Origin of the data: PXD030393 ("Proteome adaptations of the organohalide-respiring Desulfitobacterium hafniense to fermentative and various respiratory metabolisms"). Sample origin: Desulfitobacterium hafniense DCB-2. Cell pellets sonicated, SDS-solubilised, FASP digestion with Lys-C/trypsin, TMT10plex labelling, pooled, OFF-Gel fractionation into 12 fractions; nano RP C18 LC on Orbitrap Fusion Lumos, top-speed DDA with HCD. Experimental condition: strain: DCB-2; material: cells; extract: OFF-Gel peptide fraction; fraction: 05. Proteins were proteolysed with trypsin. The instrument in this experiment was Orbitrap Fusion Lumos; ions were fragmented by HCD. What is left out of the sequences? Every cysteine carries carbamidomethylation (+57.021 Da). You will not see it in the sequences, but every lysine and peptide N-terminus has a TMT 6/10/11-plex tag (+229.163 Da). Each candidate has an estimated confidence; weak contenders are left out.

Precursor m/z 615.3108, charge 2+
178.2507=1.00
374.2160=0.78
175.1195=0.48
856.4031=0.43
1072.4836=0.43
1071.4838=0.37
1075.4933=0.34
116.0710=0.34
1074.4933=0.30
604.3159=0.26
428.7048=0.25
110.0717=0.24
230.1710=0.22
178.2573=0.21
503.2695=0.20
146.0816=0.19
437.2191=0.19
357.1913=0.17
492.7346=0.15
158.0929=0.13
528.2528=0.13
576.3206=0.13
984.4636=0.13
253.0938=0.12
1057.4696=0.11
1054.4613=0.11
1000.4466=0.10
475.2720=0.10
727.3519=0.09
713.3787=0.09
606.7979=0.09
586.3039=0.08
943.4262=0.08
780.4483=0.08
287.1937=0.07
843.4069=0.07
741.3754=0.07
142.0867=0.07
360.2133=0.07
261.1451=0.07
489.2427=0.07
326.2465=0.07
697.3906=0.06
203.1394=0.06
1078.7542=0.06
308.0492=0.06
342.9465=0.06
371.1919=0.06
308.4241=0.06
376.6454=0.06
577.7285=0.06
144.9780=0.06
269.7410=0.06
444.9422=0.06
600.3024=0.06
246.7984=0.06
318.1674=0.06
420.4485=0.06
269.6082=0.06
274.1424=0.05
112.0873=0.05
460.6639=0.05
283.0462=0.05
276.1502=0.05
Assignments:
ion	m/z
imm H	110.07
imm R-NH3	112.09
y1-NH3	158.09
y1	175.12
whole tag	230.17
int(HD)	253.09
b1	287.19
y3-NH3	357.19
b5++	371.19
y3	374.22
b6++	428.70
a3	475.27
y4	489.24
b7++	492.73
b3	503.27
b8++	528.25
a4	576.32
b4-H2O	586.30
b4	604.32
p-NH3++	606.80
a5	713.38
y6	727.35
b5	741.38
b6	856.40
y8	943.43
b7	984.46
Peptide: GSETHDQAR
Estimated probability: 95%
Alternative assignments: none
Modifications: only the fixed ones
Molecular formula: C46[13C]4H81N16[15N]O19
Monoisotopic mass: 1228.5999 Da
Error: +5.8 ppm
Intensity explained: 47%
Cleavages seen: 7 of 8
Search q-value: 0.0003
Protein: Orotidine 5'-phosphate decarboxylase (pyrF, B8FT07)